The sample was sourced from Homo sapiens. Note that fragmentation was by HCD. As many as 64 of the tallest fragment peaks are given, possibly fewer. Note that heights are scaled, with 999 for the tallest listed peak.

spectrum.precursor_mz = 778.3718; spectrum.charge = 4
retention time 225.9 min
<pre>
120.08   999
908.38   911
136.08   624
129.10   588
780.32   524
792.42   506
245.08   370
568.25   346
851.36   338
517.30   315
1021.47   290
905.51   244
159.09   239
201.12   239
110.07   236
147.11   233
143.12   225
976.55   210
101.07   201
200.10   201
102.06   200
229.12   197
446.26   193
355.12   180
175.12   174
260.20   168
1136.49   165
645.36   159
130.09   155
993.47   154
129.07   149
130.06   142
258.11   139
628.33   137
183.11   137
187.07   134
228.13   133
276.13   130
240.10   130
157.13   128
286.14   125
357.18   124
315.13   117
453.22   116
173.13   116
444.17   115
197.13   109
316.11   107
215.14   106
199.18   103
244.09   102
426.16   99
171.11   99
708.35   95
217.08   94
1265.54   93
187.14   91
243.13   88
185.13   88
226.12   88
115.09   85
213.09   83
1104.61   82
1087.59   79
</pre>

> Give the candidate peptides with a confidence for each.
[Gln->pyro-Glu]-QANRDPDAGIDEAQVEQDAQALFQAGELK
Match confidence: 0.99
Alternative assignments: none

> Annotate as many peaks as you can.
imm(Q) = 101.07, imm(E) = 102.06, imm(F) = 120.08, int AG = 129.07, y1-H2O = 129.10, y1-NH3 = 130.09, int GI-CO = 143.12, y1 = 147.11, int AL-CO = 157.13, int GI = 171.11, int AL = 185.13, int DA = 187.07, int AQ = 200.10, int ID-CO = 201.12, int DP = 213.09, int EL-CO = 215.14, int DE-CO = 217.08, int QV = 228.13, int ID = 229.12, int EQ-H2O = 240.10, int EL = 243.13, int QD = 244.09, int DE = 245.08, int EQ = 258.11, y2 = 260.20, int FQ = 276.13, int GID = 286.14, int QDA = 315.13, int DEA = 316.11, int QVE = 357.18, int DEAQ = 444.17, y4 = 446.26, b4 = 453.22, y5 = 517.30, b5 = 568.25, y6-NH3 = 628.33, y6 = 645.36, b7 = 780.32, y7 = 792.42, b8 = 851.36, y8 = 905.51, b9 = 908.38, y9 = 976.55, a10 = 993.47, b10 = 1021.47, y10 = 1104.61, b11 = 1136.49, b12 = 1265.54